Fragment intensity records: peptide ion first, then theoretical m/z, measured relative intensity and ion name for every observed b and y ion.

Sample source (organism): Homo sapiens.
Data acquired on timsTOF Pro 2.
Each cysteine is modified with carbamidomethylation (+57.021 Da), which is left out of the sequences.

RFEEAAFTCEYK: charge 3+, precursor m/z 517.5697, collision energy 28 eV
310.176	17	y2
317.153	20	b5^2
352.672	15	b6^2
424.186	15	y6^2
433.219	17	b3
476.730	23	b8^2
495.223	11	y8^2
562.262	65	b4
599.249	31	y4
633.299	36	b5
700.297	26	y5
704.336	100	b6
847.365	25	y6
851.405	10	b7
918.403	10	y7
989.440	9	y8

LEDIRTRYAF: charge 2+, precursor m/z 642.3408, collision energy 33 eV
237.123	100	y2
243.134	100	b2
358.161	59	b3
627.346	68	b5
657.336	46	y5
728.394	51	b6
884.495	7	b7

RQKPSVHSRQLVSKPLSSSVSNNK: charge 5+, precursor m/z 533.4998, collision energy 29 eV
375.199	46	y3
413.262	47	b3
462.231	45	y4
561.299	53	y5
648.331	65	y6
708.913	100	b12^2
735.363	33	y7
752.429	40	b13^2
816.476	42	b14^2
822.395	50	y8
872.489	57	y16^2
935.479	71	y9
1032.532	24	y10

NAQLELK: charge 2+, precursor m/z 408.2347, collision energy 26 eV
389.239	95	y3
502.324	100	y4
630.382	44	y5
669.357	97	b6
701.419	42	y6

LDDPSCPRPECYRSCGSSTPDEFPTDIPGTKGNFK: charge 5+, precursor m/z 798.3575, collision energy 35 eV
229.118	24	b2
344.145	35	b3
408.224	4	y3
424.735	42	y8^2
465.246	23	y4
481.277	68	y9^2
528.230	8	b5
538.790	40	y10^2
584.259	27	b10^2
589.314	18	y11^2
593.341	23	y5
637.841	92	y12^2
688.261	11	b6
711.375	14	y13^2
751.410	18	y7
775.896	19	y14^2
833.410	20	y15^2
848.462	100	y8
881.936	24	y16^2
941.415	97	b8
961.547	14	y9
975.898	19	b16^2
1048.003	2	y20^2
1062.930	16	b18^2
1076.573	10	y10
1113.454	33	b19^2
1171.534	15	y22^2
1177.621	14	y11
1219.494	11	b21^2
1274.674	18	y12
1284.015	19	b22^2
1357.549	21	b23^2
1514.113	12	b26^2

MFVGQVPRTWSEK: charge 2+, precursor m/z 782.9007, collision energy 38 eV
279.116	78	b2
378.185	74	b3
435.206	80	b4
650.314	81	y5
662.333	72	b6
903.468	100	y7
1002.537	45	y8
1130.595	63	y9
1187.617	97	y10
1286.685	79	y11

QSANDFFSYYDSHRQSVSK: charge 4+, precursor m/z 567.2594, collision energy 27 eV
216.098	55	b2
401.178	27	b4
420.245	33	y4
464.752	68	y8^2
516.205	79	b5
522.265	54	y9^2
603.797	69	y10^2
663.273	36	b6
685.328	64	y11^2
704.405	28	y6
728.844	100	y12^2
802.379	19	y13^2
810.342	26	b7
897.374	34	b8
928.496	29	y8